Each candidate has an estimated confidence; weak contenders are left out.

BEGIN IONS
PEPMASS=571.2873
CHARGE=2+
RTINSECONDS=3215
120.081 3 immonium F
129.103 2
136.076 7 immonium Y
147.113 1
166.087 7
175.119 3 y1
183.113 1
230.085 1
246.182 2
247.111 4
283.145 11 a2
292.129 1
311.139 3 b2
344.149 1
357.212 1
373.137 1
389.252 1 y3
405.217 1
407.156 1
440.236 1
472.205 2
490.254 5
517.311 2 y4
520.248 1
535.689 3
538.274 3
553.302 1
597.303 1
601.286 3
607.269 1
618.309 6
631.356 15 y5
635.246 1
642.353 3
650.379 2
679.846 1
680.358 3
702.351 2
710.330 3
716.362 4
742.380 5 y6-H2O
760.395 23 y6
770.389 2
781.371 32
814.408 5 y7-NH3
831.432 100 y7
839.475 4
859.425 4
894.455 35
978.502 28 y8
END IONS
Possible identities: {"YFAENQTIR": 0.99}
Modified residues: none
Precursor mass error: +3.2 ppm
Matched intensity: 58%
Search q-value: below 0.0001
Protein match: Inosine-5'-monophosphate dehydrogenase (Q4VRV8)
Species: Toxoplasma gondii
Residues whose order the peaks leave open: T7-I8

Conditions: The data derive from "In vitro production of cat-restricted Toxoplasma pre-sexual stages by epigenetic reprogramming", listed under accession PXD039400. Species listed for the study: Homo sapiens and Toxoplasma gondii RH. Recorded for this sample: strain: RH AP2XII-1 mAID / AP2XI-2 mAID; material: infected human foreskin fibroblast cells; genotype: AP2XII-1 and AP2XI-2 conditional double knockdown (auxin-inducible degron); treatment: indole-3-acetic acid (AP2 depletion); time: 48 h; medium: DMEM with 10% fetal bovine serum. Enzyme: trypsin. Measurements were performed with Q Exactive HF as the instrument.